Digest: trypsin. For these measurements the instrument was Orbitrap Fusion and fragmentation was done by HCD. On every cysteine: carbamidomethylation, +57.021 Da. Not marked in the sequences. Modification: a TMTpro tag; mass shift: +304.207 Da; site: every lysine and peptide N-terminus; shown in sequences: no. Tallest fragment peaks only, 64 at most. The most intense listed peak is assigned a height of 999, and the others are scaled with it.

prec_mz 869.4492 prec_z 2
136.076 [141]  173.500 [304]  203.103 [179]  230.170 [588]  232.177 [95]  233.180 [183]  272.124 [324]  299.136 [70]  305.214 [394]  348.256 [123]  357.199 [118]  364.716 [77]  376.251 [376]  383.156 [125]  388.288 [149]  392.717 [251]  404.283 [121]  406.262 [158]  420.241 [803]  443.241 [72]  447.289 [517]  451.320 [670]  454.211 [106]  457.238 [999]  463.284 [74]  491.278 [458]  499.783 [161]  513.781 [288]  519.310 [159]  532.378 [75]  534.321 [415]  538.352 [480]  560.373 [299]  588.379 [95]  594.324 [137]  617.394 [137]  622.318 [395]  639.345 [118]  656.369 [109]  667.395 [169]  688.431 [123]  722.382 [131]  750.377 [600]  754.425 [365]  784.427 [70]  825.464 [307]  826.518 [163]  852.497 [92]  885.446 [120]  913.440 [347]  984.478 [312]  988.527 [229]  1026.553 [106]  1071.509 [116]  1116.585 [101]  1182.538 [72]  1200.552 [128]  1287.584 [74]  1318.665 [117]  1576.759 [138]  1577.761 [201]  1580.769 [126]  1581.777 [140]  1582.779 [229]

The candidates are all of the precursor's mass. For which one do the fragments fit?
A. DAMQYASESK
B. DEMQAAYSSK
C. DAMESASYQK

A
b and y ions matched to peaks: 17 for A, 6 for B and 7 for C.

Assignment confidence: very high
Fragment assignments: b_1 (420.241); y_1 (451.320); b_4 (750.377); y_2 (538.352); b_2 (491.278); b_3 (622.318); intact tag (305.214); y_4 (754.425); b_5 (913.440); b_6 (984.478); y_5 (825.464); y_6 (988.527); y_3 (667.395); imm Y (136.076); a_3 (594.324); a_4 (722.382); b_8 (1200.552); a_5 (885.446); y_9 (1318.665); b_7 (1071.509); y_7 (1116.585); b_9 (1287.584); a_2 (463.284); b_8-18 (1182.538)